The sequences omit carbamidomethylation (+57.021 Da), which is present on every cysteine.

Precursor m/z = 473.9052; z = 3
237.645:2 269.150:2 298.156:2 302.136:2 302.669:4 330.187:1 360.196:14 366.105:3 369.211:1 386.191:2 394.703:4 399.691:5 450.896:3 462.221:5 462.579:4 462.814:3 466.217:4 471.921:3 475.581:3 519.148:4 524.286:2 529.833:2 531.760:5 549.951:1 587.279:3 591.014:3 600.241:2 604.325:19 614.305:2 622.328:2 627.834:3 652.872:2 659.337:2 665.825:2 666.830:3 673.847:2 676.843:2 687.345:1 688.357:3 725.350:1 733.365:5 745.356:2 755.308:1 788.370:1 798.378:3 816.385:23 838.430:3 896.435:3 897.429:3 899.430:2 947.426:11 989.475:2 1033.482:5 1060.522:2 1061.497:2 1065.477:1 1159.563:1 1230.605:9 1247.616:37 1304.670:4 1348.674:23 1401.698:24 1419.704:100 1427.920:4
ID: ATK(hib)HYEMLANR
Match confidence: high, 90%
Chemical formula: C61H98N18O19S
Calculated monoisotopic mass: 1418.6976 Da
Bonds covered: 8 of 10
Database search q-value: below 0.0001
Neutral mass: 1418.694 Da
Fragment matches:
302.669 y5++
360.196 y3
369.211 b3-H2O
399.691 b6-H2O++
524.286 b4
604.325 y5
614.305 b10-H2O++
665.825 y10-H2O++
687.345 b5
733.365 y6
798.378 b6-H2O
816.385 b6
896.435 y7
947.426 b7
1033.482 y8
1060.522 b8
1230.605 y9-NH3
1247.616 y9
1348.674 y10
1419.704 prec

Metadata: Sample from Mus musculus. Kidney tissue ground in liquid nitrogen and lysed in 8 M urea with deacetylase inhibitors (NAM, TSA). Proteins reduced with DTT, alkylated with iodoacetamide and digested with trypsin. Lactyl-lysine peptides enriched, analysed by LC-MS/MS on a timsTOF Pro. Protease: trypsin. What were the spectra measured on? timsTOF Pro. Where isotope peaks gave a fragment's charge, it was converted to its singly charged m/z.